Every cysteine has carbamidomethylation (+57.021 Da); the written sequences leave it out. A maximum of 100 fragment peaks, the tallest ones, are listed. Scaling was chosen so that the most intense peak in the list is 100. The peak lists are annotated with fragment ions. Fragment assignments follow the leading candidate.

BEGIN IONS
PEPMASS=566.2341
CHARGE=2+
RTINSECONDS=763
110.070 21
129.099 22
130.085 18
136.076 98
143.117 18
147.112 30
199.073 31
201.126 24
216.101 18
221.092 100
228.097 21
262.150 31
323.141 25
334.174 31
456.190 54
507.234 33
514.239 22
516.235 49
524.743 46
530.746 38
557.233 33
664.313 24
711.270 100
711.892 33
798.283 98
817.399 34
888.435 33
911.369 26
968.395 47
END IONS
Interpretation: unassigned
Observed mass: 1130.454 Da

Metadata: Proteins were proteolysed with trypsin. Fragmentation by HCD.